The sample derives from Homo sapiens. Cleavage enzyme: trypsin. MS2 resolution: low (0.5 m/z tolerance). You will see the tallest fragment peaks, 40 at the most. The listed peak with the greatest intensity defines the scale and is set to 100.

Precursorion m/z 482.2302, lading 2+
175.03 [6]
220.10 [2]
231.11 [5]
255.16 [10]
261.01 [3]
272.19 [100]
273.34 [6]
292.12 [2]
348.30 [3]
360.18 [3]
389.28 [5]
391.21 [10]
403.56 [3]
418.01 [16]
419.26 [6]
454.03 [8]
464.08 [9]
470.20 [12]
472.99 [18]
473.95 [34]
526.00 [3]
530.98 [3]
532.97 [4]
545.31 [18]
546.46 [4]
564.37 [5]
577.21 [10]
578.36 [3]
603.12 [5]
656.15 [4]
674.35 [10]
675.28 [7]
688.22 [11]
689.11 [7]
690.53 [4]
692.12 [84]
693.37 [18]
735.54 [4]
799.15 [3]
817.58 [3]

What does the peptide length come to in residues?
It contains 9 residues.

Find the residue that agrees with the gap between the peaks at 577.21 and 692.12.
The spacing of 114.91 matches aspartate (D), whose residue mass is 115.03.

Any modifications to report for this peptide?
The answer is yes: methylation on E4.

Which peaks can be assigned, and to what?
y1 +R (175.03), y2 +P (272.19), y5 +ASD (545.31), y6 +E(me) (688.22), y7(2+) +F (418.01), b6 (577.21), b7 +D (692.12), y2-17 (255.16), b7-18 (674.35), a4 (391.21), precursor-18(2+) (472.99), y5 iso1 (546.46), b6 iso1 (578.36)

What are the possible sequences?
AGFE(me)ASDPR [90%]

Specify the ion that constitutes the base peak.
Peak m/z 272.19 -> y2: the last 2 residues (PR), charge 1+.

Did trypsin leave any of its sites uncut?
Count: 0.

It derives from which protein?
Transcription initiation factor TFIID subunit 10 (TAF10, Q12962), residues 142 to 150.

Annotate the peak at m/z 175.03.
m/z 175.03 represents y1, namely the last residue (R), charge 1+.